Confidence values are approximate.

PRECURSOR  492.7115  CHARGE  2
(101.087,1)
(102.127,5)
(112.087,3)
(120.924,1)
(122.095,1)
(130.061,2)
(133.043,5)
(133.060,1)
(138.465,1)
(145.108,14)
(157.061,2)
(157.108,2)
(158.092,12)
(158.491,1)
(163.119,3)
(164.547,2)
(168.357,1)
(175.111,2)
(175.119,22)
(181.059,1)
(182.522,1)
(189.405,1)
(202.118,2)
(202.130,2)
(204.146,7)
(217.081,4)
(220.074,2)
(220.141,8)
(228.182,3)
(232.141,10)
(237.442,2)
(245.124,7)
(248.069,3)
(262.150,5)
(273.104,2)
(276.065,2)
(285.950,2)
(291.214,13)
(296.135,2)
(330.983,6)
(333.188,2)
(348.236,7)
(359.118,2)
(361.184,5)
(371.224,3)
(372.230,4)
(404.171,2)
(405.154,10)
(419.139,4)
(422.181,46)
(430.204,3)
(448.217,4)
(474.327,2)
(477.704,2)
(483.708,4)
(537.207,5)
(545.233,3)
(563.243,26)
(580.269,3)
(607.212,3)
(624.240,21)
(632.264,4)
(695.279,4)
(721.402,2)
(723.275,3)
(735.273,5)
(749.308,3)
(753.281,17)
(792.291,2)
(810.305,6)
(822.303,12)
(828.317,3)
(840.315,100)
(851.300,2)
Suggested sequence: [iTRAQ4plex]-SESDC[Carbamidomethyl]SR [99%]
Mods: an iTRAQ 4-plex tag on the N-terminus and carbamidomethylation on C5; Calculated monoisotopic mass: 983.4100 Da; Mass error: -1.6 ppm; Backbone bonds with an ion: 6 of 6; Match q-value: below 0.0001; Protein: Serine protease inhibitor Kazal-type 11 (Spink11, Q09TK7); Residues: 43-49; Organism: Mus musculus; Precursor neutral mass: 983.408 Da; Residues the ladder does not order: none
Assignments:
112.087  imm. R-NH3
133.043  imm. C(cam)
145.108  intact tag
157.108  y1-H2O
158.092  y1-NH3
175.119  y1
204.146  a1
217.081  ES internal
220.074  C[Carbamidomethyl]S-CO internal
232.141  b1
245.124  y2-NH3
248.069  C[Carbamidomethyl]S internal
262.150  y2
276.065  DC[Carbamidomethyl] internal
333.188  a2
361.184  b2
404.171  y3-H2O
405.154  y3-NH3
422.181  y3
430.204  b3-H2O
448.217  b3
483.708  precursor-H2O++
537.207  y4
545.233  b4-H2O
563.243  b4
607.212  y5-NH3
624.240  y5
695.279  a5
723.275  b5
735.273  y6-H2O
753.281  y6
792.291  b6-H2O
810.305  b6

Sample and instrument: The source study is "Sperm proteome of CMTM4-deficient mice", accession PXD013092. This sample is of Mus musculus origin. The sample: material: sperm; itraq mix: Cmtm4 knockout and wild type. The proteins had been digested by trypsin. Spectra from Q Exactive.